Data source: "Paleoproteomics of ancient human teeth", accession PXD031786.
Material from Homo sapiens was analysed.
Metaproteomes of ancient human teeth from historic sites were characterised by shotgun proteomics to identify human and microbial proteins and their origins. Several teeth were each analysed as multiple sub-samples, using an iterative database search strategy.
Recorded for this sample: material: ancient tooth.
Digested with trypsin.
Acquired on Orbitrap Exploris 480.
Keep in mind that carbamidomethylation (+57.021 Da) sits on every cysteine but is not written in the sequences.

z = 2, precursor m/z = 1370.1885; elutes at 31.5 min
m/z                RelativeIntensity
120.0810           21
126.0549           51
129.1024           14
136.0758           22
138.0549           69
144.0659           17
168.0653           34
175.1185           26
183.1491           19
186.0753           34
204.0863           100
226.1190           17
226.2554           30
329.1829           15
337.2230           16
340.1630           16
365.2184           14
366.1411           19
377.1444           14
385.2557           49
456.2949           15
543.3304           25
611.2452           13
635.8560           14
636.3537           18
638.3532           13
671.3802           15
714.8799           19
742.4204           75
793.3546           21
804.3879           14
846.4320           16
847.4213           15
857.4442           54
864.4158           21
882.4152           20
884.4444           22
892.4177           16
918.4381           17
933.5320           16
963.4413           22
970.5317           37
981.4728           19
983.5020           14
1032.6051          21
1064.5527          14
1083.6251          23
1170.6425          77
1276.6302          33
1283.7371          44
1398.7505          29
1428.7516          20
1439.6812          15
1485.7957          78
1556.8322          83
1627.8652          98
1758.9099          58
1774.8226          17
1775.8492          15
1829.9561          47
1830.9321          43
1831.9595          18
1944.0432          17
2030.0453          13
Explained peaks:
136.0758: Imm-Y
175.1185: y1
329.1829: b4
377.1444: internal GTW[+31.9898]
385.2557: y3
456.2949: y4
543.3304: y5
671.3802: y6
742.4204: y7
857.4442: y8
892.4177: b8-H2O
963.4413: b9-H2O
970.5317: y9
981.4728: b9
1083.6251: y10
1170.6425: y11
1276.6302: y24-NH3(2+)
1283.7371: y12
1398.7505: y13
1485.7957: y14
1556.8322: y15
1627.8652: y16
1758.9099: y17
1829.9561: y18
2030.0453: y20
Proposed peptide: VAGTW[+31.9898]YSLAMAASDISLLDAQSAPLR
Estimated probability: 0.85
Not ruled out: -
Chemical formula: C120H191N31O40S
Calculated monoisotopic mass: 2738.3585 Da
Mass error: +1.4 ppm
Intensity explained: 52%
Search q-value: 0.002
Taxon: Bos taurus
Precursor neutral mass: 2738.362 Da